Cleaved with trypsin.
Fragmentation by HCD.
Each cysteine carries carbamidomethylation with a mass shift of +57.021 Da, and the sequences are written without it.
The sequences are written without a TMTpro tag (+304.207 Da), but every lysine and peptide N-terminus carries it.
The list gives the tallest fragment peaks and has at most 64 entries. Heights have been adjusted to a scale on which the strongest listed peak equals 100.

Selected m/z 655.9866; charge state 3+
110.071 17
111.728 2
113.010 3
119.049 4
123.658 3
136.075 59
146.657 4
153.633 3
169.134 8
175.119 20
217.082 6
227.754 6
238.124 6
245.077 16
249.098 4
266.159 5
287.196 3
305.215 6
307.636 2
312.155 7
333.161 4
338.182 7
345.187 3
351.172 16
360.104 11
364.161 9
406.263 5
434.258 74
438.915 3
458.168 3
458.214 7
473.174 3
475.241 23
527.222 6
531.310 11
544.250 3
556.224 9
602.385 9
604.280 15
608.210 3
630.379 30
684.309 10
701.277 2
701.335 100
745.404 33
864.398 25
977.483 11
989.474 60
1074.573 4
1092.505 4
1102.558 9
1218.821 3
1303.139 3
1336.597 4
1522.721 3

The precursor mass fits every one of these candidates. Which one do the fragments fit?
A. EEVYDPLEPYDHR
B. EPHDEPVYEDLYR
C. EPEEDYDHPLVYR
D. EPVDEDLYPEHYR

Choice D (EPVDEDLYPEHYR). Matched b and y ions stand at 2 for A, 4 for B, 4 for C and 16 for D.

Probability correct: 99%
What each peak is:
* 110.07 = H immonium
* 136.08 = Y immonium
* 175.12 = y1
* 217.08 = int DE-CO
* 238.12 = y3 2+
* 245.08 = int DE
* 305.22 = intact tag
* 312.16 = int PVD
* 338.18 = y2
* 351.17 = y5 2+
* 360.10 = int DED
* 364.16 = int PEH
* 406.26 = a1
* 434.26 = b1
* 458.21 = y3-NH3
* 475.24 = y3
* 527.22 = int YPEH
* 531.31 = b2
* 556.22 = int PVDED
* 602.39 = a3
* 604.28 = y4
* 630.38 = b3
* 684.31 = y5-NH3
* 701.34 = y5
* 745.40 = b4
* 864.40 = y6
* 977.48 = y7
* 989.47 = b6
* 1092.51 = y8
* 1102.56 = b7